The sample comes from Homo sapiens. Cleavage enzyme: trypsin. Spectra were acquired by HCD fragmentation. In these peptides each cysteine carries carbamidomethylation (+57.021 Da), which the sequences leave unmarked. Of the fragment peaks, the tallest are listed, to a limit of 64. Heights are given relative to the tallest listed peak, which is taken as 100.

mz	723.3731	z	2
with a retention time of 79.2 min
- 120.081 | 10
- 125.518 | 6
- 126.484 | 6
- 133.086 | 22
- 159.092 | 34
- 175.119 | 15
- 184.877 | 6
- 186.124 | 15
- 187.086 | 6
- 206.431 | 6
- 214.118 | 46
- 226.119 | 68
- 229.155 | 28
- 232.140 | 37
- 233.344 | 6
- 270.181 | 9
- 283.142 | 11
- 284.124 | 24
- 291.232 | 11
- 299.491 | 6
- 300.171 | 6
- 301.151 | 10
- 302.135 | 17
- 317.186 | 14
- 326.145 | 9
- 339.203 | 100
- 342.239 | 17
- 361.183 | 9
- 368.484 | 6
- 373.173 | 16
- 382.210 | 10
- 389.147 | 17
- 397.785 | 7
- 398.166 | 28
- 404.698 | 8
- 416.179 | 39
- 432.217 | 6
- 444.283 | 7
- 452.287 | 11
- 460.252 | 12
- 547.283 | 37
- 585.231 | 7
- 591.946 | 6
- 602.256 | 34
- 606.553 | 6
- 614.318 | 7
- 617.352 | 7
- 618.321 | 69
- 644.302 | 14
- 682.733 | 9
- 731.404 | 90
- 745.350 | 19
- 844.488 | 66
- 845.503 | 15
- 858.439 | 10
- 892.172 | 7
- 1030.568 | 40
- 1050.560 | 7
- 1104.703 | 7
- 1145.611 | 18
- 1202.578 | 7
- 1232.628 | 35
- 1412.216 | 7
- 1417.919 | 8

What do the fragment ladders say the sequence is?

For precursor m/z 723.3731 and charge 2+: neutral mass 1444.732 Da.

Reading from the C-terminal end, the y series starts at water plus a proton (19.018):
y1 175.119: +156.101 = R
y2 232.140: +57.021 = G
y3 361.183: +129.043 = E
y4 460.252: +99.069 = V
y5 547.283: +87.031 = S
y6 618.321: +71.038 = A
y7 731.404: +113.083 = L/I
y8 844.488: +113.084 = L/I
y9 1030.568: +186.080 = W
y11 1232.628: +202.060 = tentatively A + M, or D + S, order unknown
Intact peptide (MH+) less the final y ion: 213.11 = tentatively G + R, or N + V, order unknown

The b series goes from the N-terminus, and its starting value is a proton (1.007):
b2 214.118: +213.111 = tentatively G + R, or N + V, order unknown
b3 301.151: +87.033 = S
b4 416.179: +115.028 = D
b5 602.256: +186.077 = W

Sequence with mass gaps: {213.111}SDWLLASVEGR. L = Leu or Ile.

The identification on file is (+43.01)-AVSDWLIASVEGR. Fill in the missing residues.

213.111 = (+43.01)-AV (calculated 213.111)
Its calculated mass is 1444.731 Da, and the precursor gives 1444.732.

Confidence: 0.99
Assignments: 175.119 is y1, 232.140 is y2, 361.183 is y3, 460.252 is y4, 547.283 is y5, 618.321 is y6, 731.404 is y7, 844.488 is y8, 1030.568 is y9, 1232.628 is y11, 214.118 is b2, 301.151 is b3, 416.179 is b4, 602.256 is b5, 283.142 is b3-H2O, 398.166 is b4-H2O, 186.124 is a2, 284.124 is internal VSD-H2O, 300.171 is internal WL, 302.135 is internal VSD, 373.173 is internal SVEG, 389.147 is internal SDW, 159.092 is immonium W